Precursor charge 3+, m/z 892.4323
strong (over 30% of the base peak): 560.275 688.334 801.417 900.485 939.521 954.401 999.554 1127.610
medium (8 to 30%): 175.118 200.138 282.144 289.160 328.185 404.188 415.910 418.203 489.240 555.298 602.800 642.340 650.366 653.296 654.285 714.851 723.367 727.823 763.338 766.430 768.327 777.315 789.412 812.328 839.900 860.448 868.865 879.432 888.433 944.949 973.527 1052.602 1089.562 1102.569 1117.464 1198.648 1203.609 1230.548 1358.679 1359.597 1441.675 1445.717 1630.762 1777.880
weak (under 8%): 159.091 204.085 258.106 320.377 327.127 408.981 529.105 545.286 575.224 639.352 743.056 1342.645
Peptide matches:
- NIITHAPNLDNIELYWNSYN[Deamidated]NR [moderate, 75%]
- NIITHAPNLDNIELYWN[Deamidated]SYNNR [very low, 15%]
Taxon: Homo sapiens
Measured neutral mass: 2674.275 Da
Fragment ions, taking the likeliest candidate:
ion	m/z
Imm-W	159.091
y1	175.118
a2	200.138
y2	289.160
y3	404.188
b10++	545.286
b6	650.366
y5	654.285
b13-NH3++	714.851
b13++	723.367
y6	768.327
y7	954.401
b10	1089.562
y8	1117.464
b11	1203.609
y9	1230.548
y10	1359.597
b13	1445.717

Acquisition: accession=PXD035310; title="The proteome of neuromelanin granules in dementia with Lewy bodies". Origin (species): Homo sapiens. Exploratory study of the proteome of neuromelanin granules and the surrounding substantia nigra tissue, isolated by laser microdissection from post-mortem brains of dementia with Lewy bodies cases and healthy controls. Global label-free data-dependent proteomics was validated by targeted parallel reaction monitoring. The protease here was trypsin. Fragmentation was carried out by HCD, with Orbitrap Fusion Lumos as the instrument.